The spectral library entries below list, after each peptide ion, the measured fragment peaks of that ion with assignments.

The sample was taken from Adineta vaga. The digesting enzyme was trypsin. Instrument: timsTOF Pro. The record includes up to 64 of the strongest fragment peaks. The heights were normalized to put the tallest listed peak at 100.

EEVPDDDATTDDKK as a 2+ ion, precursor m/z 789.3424
259.0930 4 b2
312.1557 2 int VPD
328.1192 1
340.1483 2 b3-18
358.1616 6 b3
359.1565 1 int DDK
377.1685 2
390.2366 1 y3
443.1423 2 int PDDD
455.2158 2 b4
504.1602 1
505.2598 2 y4
514.1785 2 int PDDDA
606.3096 1 y5
612.7747 1
615.2238 2 int PDDDAT
648.2818 2
672.3822 1
685.2704 2 b6
698.2659 1
707.3635 5 y6
722.8591 1
772.6974 1
778.3982 3 y7
778.6819 1
792.8090 2
831.3014 3
852.9135 1
871.3259 1 b8
893.4229 5 y8
903.4534 1
937.2844 1
946.3334 2
953.4702 2
1008.4523 3 y9
1054.4850 1
1074.4117 2
1123.4773 5 y10
1156.4948 3
1202.5116 6 y11-18
1202.5269 2
1220.5311 100 y11
1283.5049 1
1285.5751 2
1319.6028 20 y12
1541.6448 6
1559.6732 31
1577.6840 86 precursor
2363.7810 1
3897.8635 2
4725.5396 2
4731.2246 1
Match confidence: 99%

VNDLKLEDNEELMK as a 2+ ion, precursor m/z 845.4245
278.1534 3 y2
329.1464 8 b3
391.2383 2 y3
414.2366 2 a4
442.2307 4 b4
520.2731 3
570.3239 2 b5
649.3191 1 y5
650.8077 2
681.3554 4 y11^2
683.4090 7 b6
763.3659 4 y6
795.8824 1 y13^2
796.3938 4
812.4515 3 b7
878.3959 4 y7
927.4780 3 b8
1007.4359 9 y8
1120.5186 10 y9
1170.5629 3 b10
1248.6133 7 y10
1299.6077 1 b11
1361.7037 7 y11
1412.6904 2 b12
1476.7292 2 y12
1590.7745 6 y13
1601.7363 1
1671.8177 11
1689.8389 100 precursor
5000.0000 8
Match confidence: 99%

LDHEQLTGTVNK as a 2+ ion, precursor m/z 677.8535
209.0865 2
243.1427 2
261.1521 2 y2
267.1111 2 int HE
348.1682 2 b3-18
360.2229 2 y3
366.1768 8 b3
410.1367 2
461.2700 2 y4
475.7018 2
478.2146 2
480.7305 2
495.2204 4 b4
496.2225 4
501.2674 2 y5-17
508.2527 2 int HEQL
512.2442 1
518.2016 1
518.2949 6 y5
538.2171 1
546.2731 2
564.8132 2
595.2811 2 a5
596.7999 1
602.3136 2 y6-17
610.2893 1
614.6291 2
616.2668 2
619.3461 8 y6
621.3108 8 y11^2
623.2794 13 b5
668.8451 14 precursor-18^2
670.8029 3
674.3069 2
710.3904 2
714.4006 2
718.3465 3 b6-18
732.4232 10 y7
733.4036 2
736.3632 8 b6
767.3688 2
782.3400 1
832.3862 2
837.4101 5 b7
838.3532 2
843.4585 2 y8-17
860.4838 6 y8
866.4316 3
876.4196 3 b8-18
894.4548 1
895.4340 2
972.5145 3
977.4647 6 b9-18
989.5306 10 y9
1076.5359 4 b10-18
1095.5603 2
1108.5663 6 y10-18
1126.5850 32 y10
1191.5828 1
1223.5859 4
1336.6816 30
1354.6951 100 precursor
1357.6246 20
1916.9016 2
Match confidence: 99%

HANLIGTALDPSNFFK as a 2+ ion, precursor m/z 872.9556
323.1461 2 b3
328.1331 1
408.2357 1 a4
436.2309 6 b4
491.1955 1
521.3207 2 a5
549.3149 9 b5
562.2333 3
606.3358 2 b6
674.3163 1
707.3849 2 b7
739.3785 17 y6
778.4226 2 b8
854.4037 3 y7
863.4457 4
891.5033 2 b9
967.4873 1 y8
968.4883 4
972.4911 1
988.5173 1 b10-18
1006.5320 9 b10
1038.5292 2 y9
1073.5365 2
1115.5536 2
1139.5714 1 y10
1186.6226 2
1196.5941 7 y11
1309.6766 2 y12
1325.6943 2
1383.7155 2
1451.7260 2 b14
1540.7869 1
1708.8707 1
1726.8899 9
1744.9030 100 precursor
1744.9771 3
1745.8059 2
1746.8433 2
2616.8516 38
4370.7881 2
4999.9995 11
Match confidence: 99%

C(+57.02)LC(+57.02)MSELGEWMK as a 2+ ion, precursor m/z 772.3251
246.1275 34 a2
247.1393 5
274.1220 16 b2
341.2199 14
343.1448 7
395.2696 6
417.1291 6
434.1531 44 b3
440.2914 4
464.2319 20 y3
474.1878 10
498.2463 4
516.2294 4
537.2016 5 a4
537.2867 5
555.3165 6
565.1972 6 b4
593.2796 8 y4
624.2280 4
647.2724 4
650.2966 49 y5
656.8511 4
702.3035 4
703.4041 5
705.2605 4
739.3532 4
747.3995 9
763.2632 6 b6-18
763.3786 26 y6
765.3559 4
781.2621 11 b6
783.4570 6
807.3038 6
833.3491 6
840.3850 4
876.4421 32
892.4237 27 y7
964.3906 5
968.4252 4
979.4547 82 y8
989.5258 16
993.3785 5
1080.4182 8 b9
1081.5022 6
1104.5510 49
1110.4983 50 y9
1194.5996 7
1203.6249 27
1270.5236 85 y10
1316.7209 10
1383.6107 7 y11
1430.7518 5
1525.6293 20
1541.7930 100
1543.6421 48 precursor
1543.7377 27
1546.8428 6
1717.8639 4
1901.9550 8
3051.6299 8
3092.4368 10
3328.3667 5
3814.1948 5
5000.0000 65
Match confidence: 99%